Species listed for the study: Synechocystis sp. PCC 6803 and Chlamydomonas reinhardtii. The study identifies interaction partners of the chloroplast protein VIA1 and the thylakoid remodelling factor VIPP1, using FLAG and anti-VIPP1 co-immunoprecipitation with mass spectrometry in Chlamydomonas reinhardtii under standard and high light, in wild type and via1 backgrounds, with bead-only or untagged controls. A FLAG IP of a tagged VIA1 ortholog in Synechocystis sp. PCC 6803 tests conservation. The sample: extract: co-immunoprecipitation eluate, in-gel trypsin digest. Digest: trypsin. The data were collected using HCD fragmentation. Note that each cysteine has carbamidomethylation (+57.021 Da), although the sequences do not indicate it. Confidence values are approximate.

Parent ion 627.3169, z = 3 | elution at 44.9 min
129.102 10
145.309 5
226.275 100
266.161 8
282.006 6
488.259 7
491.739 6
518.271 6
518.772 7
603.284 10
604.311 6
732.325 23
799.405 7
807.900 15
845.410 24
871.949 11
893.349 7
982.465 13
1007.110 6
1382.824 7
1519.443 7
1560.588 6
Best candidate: HKGSFEIVHIEDAAGNR - secure
Mods: none; Molecular formula: C81H126N26O26; Cleavages seen: 8 of 16; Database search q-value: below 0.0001; From protein: 40S ribosomal protein S4 (CHLRE_06g308250v5, A8IMP6); Residues whose order the peaks leave open: G3-I7, A13-R17
Fragment annotation: 488.26 -> y5, 603.28 -> y6 +D, 732.33 -> y7 +E, 845.41 -> y8 +I, 982.47 -> y9 +H, 491.74 -> y9++, 807.90 -> y15++, 871.95 -> y16++ +K, 266.16 -> b2 +HK, 799.41 -> b7, 518.27 -> b9++ +VH, 518.77 -> b9++ iso1